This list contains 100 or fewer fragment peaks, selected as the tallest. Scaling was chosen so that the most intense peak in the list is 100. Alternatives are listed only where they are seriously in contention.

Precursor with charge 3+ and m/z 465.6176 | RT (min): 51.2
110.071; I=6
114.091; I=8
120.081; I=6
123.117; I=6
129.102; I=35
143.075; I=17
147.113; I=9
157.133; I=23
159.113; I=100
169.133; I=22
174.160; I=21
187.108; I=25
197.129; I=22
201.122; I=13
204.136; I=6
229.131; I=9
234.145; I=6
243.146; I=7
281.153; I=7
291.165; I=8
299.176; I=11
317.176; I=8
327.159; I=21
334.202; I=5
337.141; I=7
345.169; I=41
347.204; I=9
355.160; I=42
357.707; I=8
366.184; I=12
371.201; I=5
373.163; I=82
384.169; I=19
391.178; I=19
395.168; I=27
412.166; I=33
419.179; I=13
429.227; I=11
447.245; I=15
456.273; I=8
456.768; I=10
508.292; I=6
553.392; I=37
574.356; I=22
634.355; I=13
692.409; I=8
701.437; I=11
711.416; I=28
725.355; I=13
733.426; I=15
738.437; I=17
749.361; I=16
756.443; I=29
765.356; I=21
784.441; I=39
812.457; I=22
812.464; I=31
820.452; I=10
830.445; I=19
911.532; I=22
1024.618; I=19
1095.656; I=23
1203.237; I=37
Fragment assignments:
| m/z | ion |
|---|---|
| 147.113 | y1 +K |
| 204.136 | y2 +G |
| 291.165 | y3 +S |
| 574.356 | y6 +GIL |
| 711.416 | y7 +H |
| 812.464 | y8 +T |
| 911.532 | y9 +V |
| 456.273 | y9^2+ |
| 1024.618 | y10 +I |
| 1095.656 | y11 +A |
| 187.108 | b2 +SV |
| 129.102 | y1-H2O |
| 347.204 | y7-H2O^2+ |
| 159.113 | a2 |
| 110.071 | immonium H |
Best hit: SVIAIVTHGILSGK (0.99)
Formula: C63H111N17O18 | Calculated monoisotopic mass: 1393.8293 Da | Explained intensity: 29% | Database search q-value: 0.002 | Order not fixed by the main ion series: S1-V2, G9-L11

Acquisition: The peptides result from digestion with trypsin.